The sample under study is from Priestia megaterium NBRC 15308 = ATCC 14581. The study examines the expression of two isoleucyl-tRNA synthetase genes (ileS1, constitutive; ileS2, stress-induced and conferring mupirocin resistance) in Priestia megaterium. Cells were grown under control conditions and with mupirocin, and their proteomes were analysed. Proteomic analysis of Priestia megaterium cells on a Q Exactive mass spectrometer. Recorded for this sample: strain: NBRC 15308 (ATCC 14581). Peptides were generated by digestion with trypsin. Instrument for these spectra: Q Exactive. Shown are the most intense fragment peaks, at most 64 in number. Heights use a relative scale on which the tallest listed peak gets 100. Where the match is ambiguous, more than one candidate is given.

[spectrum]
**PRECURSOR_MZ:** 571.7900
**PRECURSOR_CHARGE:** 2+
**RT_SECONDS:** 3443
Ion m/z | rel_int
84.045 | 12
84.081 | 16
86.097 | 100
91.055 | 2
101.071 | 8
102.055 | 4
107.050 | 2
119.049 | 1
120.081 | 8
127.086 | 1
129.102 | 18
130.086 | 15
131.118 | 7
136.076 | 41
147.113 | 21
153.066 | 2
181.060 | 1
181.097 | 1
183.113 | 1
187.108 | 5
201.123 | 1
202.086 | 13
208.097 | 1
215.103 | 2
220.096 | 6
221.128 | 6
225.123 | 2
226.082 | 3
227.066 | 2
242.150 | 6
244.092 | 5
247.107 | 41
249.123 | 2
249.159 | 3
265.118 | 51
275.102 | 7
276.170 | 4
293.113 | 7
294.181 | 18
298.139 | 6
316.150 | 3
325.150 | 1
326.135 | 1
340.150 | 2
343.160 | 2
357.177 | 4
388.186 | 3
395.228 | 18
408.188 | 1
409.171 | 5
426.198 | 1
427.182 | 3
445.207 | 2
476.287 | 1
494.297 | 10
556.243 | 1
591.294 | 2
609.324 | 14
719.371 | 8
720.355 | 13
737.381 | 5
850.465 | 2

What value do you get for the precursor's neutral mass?
The value is 1141.565 Da, the product of (m/z − 1.00728) and 2.

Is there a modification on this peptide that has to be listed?
Negative.

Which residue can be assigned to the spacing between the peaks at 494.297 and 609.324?
The difference is 115.027, which corresponds to aspartate (D), residue mass 115.027.

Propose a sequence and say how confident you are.
EYLQDVTFK [confident]

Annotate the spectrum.
imm(L/I) 86.097, a2 265.118, imm(Y) 136.076, y1 147.113, y3 395.228, y2 294.181, y1-H2O 129.102, imm(K-NH3) 84.081, y1-NH3 130.086, y5 609.324, y6-NH3 720.355, imm(E-H2O) 84.045, y4 494.297, y6-H2O 719.371, imm(Q) 101.071, imm(F) 120.081, b2-H2O 275.102, b2 293.113, internal TF-CO 221.128, internal DVT-H2O 298.139, internal LQ 242.150, y6 737.381, internal QD 244.092, internal DV-CO 187.108, a1 102.055, internal LQD 357.177, y2-H2O 276.170, internal DVT 316.150, b3-H2O 388.186, internal DV 215.103, y7 850.465, internal QDV 343.160, internal TF 249.123, y4-H2O 476.287, internal VT 201.123, internal VT-H2O 183.113